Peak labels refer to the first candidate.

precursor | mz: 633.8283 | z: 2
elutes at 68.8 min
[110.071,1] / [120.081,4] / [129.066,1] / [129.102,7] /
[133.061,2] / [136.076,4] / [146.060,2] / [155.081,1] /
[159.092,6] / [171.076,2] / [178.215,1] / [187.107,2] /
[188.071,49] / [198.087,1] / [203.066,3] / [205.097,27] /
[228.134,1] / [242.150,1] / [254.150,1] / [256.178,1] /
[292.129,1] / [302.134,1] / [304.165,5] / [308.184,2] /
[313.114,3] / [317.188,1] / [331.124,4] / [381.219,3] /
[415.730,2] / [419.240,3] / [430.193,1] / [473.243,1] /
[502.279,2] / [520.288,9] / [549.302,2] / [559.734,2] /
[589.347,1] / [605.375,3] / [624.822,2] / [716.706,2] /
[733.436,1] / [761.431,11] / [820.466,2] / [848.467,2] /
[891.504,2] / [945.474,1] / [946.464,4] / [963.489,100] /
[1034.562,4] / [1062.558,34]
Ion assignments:
  205.097 y1 +W
  304.165 y2 +V
  256.178 b2 +RV
  419.240 b3 +Y
  520.288 b4 +T
  317.188 b5(2+) +I
  761.431 b6 +Q
  381.219 b6(2+)
  848.467 b7 +S
  963.489 b8 +D
  1062.558 b9 +V
  502.279 b4-H2O
  308.184 b5-H2O(2+)
  415.730 b7-H2O(2+)
  945.474 b8-H2O
  946.464 b8-NH3
  473.243 b8-H2O(2+)
  733.436 a6
  820.466 a7
  1034.562 a9
  624.822 precursor-H2O(2+)
  203.066 int(SD)
  242.150 int(IQ)
  302.134 int(SDV)
  313.114 int(QSD-H2O)
  331.124 int(QSD)
  430.193 int(QSDV)
  136.076 imm. Y
  159.092 imm. W
ID: RVYTIQSDVW
Conf.: very high
Could also be: -
Mods: none; Molecular formula: C58H87N15O17; Precursor error: +1.3 ppm; Explained intensity: 73%; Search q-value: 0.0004; Measured neutral mass: 1265.642 Da; Stretches of unproven order: R1-V2

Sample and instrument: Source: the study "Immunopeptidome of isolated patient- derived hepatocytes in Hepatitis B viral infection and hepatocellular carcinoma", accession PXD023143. The sample analysed here came from Homo sapiens. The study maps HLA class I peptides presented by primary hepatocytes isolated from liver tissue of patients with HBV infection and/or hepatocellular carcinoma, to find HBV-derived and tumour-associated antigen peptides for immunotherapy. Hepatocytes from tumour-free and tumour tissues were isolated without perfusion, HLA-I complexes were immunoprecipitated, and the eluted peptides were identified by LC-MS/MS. The peptides were not produced by a protease digestion step. Instrument and fragmentation method: Orbitrap Fusion Lumos, HCD.